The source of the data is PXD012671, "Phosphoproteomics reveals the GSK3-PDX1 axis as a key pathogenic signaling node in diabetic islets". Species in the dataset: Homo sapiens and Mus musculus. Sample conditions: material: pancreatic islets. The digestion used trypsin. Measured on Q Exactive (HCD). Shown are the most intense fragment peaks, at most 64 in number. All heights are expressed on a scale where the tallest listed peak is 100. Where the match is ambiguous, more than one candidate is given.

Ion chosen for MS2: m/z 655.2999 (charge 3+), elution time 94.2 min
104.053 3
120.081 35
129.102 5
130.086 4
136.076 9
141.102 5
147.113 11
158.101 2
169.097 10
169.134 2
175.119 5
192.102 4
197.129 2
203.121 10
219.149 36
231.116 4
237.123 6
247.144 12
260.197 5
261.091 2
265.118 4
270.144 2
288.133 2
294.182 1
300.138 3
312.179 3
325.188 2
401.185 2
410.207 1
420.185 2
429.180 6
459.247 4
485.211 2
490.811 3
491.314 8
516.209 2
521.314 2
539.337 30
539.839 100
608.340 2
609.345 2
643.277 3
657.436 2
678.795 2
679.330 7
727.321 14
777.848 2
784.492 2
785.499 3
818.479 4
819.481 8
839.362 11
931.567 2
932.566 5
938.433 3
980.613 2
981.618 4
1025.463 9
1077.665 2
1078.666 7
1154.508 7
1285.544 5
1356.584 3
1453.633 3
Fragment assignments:
mz,ion
175.119,y1
312.179,y2
459.247,y3
679.330,y5
839.362,y6
420.185,y6^2
938.433,y7
1025.463,y8
1154.508,y9
643.277,y10^2
1356.584,y11
678.795,y11^2
1453.633,y12
727.321,y12^2
777.848,y13^2
247.144,b2
410.207,b3
219.149,a2
270.144,int(TPA)
300.138,int(PAM)
401.185,int(TPAM)
429.180,int(PAME)
516.209,int(PAMES)
104.053,immonium M
120.081,immonium F
136.076,immonium Y
Hits:
1. FVYTPAMESVC[Carbamidomethyl]GYFHR (99%)
Mods: carbamidomethylation on C11; Monoisotopic mass: 1962.8757 Da; Cleavages seen: 13 of 15; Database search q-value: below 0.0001; Protein: Metalloproteinase inhibitor 1 (TIMP1, P01033); Taxon: Homo sapiens; Observed mass: 1962.878 Da; Order taken from the database: F1-V2, G12-Y13